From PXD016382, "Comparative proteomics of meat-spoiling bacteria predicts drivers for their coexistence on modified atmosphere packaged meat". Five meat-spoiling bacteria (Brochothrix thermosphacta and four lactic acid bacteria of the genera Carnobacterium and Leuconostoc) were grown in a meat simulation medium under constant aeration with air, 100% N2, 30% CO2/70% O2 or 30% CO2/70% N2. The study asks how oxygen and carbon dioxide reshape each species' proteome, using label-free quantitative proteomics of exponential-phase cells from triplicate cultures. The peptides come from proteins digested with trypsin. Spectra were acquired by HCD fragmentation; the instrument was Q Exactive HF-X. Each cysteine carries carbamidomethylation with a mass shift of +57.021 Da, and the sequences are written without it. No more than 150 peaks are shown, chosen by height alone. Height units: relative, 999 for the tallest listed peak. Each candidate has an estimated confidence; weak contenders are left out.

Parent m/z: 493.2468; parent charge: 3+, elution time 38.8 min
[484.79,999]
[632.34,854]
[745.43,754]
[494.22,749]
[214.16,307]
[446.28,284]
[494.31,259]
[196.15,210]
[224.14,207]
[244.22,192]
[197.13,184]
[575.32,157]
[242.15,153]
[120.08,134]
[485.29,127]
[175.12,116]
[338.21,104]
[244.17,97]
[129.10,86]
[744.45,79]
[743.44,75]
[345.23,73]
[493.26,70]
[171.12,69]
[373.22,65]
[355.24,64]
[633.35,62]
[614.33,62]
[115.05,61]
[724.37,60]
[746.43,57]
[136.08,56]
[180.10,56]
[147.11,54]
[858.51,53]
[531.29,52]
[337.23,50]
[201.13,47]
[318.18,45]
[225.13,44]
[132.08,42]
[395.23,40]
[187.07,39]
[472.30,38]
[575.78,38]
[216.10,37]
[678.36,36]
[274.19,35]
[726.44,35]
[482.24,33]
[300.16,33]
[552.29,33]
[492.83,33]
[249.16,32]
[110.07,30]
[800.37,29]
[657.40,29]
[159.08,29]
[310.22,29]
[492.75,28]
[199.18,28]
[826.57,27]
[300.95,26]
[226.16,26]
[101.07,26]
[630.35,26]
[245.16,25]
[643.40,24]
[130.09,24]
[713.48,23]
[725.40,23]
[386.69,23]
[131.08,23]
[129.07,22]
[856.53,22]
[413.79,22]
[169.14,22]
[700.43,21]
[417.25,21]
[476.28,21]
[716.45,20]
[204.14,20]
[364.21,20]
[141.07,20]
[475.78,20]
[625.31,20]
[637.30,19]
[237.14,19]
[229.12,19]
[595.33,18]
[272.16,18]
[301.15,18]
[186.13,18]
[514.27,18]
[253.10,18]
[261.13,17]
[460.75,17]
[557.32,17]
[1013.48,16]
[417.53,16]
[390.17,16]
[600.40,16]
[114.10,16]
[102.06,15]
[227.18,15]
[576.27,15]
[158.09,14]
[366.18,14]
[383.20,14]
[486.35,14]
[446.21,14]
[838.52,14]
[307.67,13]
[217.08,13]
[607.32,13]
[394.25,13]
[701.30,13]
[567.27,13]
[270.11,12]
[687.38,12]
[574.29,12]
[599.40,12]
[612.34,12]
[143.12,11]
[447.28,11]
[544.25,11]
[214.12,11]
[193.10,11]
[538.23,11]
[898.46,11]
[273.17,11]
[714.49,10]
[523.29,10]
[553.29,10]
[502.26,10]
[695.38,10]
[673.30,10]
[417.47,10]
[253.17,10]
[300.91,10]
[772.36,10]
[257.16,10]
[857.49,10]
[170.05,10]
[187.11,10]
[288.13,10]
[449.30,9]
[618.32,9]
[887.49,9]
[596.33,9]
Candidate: VEVHDGYFNVNGK (0.90)
Molecular formula: C66H96N18O21 | Monoisotopic mass: 1476.6997 Da | Error: +12.7 ppm | Share of listed intensity explained: 9% | Bonds covered: 11 of 12 | Source protein: Glyceraldehyde-3-phosphate dehydrogenase (gap, A0A2R7ZY66) | Measured neutral mass: 1476.719 Da | Specificity: one end was not made by the enzyme
Fragment matches: 102.06 -> Imm-E, 110.07 -> Imm-H, 120.08 -> Imm-F, 129.10 -> y1-H2O, 130.09 -> y1-NH3, 136.08 -> Imm-Y, 147.11 -> y1, 186.13 -> y2-H2O, 187.11 -> y2-NH3, 201.13 -> a2, 204.14 -> y2, 229.12 -> b2, 301.15 -> y3-NH3, 318.18 -> y3, 417.25 -> y4, 514.27 -> y5-NH3, 531.29 -> y5, 567.27 -> y10-NH3 2+, 575.78 -> y10 2+, 576.27 -> y10 2+ isotope, 625.31 -> y11 2+, 637.30 -> b6, 678.36 -> y6, 800.37 -> b7, 898.46 -> y8, 1013.48 -> y9